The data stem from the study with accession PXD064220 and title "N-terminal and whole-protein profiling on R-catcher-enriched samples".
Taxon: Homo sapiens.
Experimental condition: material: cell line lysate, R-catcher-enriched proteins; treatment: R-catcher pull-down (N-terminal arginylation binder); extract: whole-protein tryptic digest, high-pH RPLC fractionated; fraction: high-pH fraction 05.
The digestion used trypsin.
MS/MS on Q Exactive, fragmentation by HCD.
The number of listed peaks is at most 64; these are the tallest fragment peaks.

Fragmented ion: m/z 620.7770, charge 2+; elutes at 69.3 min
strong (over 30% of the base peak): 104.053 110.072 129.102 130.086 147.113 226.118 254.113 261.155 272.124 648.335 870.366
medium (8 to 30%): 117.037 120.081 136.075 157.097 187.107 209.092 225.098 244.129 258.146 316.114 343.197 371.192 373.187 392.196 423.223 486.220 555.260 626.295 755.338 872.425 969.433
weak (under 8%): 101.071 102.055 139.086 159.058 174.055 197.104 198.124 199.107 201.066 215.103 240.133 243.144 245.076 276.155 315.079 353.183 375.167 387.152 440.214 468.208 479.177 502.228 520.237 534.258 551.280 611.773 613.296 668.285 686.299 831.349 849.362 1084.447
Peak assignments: 147.113 = y1, 261.155 = y2, 392.196 = y3, 555.260 = y4, 626.295 = y5, 755.338 = y6, 870.366 = y7, 969.433 = y8, 157.097 = b1, 272.124 = b2, 371.192 = b3, 486.220 = b4, 686.299 = b6, 849.362 = b7, 130.086 = y1-NH3, 243.144 = y2-H2O, 375.167 = y3-NH3, 254.113 = b2-H2O, 353.183 = b3-H2O, 468.208 = b4-H2O, 668.285 = b6-H2O, 831.349 = b7-H2O, 129.102 = a1, 244.129 = a2, 343.197 = a3, 611.773 = precursor-H2O^2, 187.107 = DV-CO internal, 215.103 = DV internal, 245.076 = DE internal, 316.114 = DEA internal, 479.177 = DEAY internal, 102.055 = imm(E), 104.053 = imm(M), 136.075 = imm(Y)
What it could be:
1. [Formyl]-KDVDEAYMNK (confidence 90%)
Mods: formylation on the N-terminus | Elemental formula: C52H81N13O20S | Precursor error: -3.8 ppm | Share of listed intensity explained: 66% | Cleavages seen: 9 of 9 | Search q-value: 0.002 | Protein match: Keratin, type II cytoskeletal 8 (KRT8, P05787) | Location: 198-207 | Protein's organism: Homo sapiens | Observed mass: 1239.539 Da